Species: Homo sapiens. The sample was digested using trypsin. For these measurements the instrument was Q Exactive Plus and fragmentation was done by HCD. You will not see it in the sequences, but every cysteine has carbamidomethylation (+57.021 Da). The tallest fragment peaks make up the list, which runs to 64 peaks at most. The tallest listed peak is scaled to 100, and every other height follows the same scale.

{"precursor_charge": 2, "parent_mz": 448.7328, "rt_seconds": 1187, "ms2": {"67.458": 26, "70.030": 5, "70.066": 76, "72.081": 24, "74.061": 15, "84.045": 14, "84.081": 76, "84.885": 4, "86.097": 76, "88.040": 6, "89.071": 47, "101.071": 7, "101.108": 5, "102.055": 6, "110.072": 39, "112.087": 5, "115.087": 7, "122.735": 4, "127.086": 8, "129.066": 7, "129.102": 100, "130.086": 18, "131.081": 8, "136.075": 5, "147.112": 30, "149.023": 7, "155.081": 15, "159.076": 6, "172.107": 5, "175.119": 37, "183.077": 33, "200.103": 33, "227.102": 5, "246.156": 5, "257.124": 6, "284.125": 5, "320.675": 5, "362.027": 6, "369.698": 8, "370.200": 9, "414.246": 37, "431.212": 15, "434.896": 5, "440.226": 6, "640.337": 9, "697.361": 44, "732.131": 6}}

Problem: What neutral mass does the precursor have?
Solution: 895.451 Da. Working: subtract the proton mass 1.00728 from the m/z, then multiply by 2.

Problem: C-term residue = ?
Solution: It is arginine (R).

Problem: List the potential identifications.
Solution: AQGPEPAAR - 0.99

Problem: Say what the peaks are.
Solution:
mz,ion
70.066,immonium P
84.045,immonium E-H2O
101.071,immonium Q
102.055,immonium E
112.087,immonium R-NH3
172.107,a2
175.119,y1
183.077,b2-NH3
200.103,b2
246.156,y2
257.124,b3
284.125,internal GPE
320.675,y6 2+
414.246,y4
640.337,y6
697.361,y7

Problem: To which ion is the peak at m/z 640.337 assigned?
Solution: m/z 640.337, ion y6, the last 6 residues (PEPAAR), charge 1+.

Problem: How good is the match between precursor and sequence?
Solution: Referenced to the computed m/z of 448.7329, the error is -0.1 ppm.

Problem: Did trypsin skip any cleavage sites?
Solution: None.

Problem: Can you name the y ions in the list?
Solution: y1, y2, y4, y6 and y7.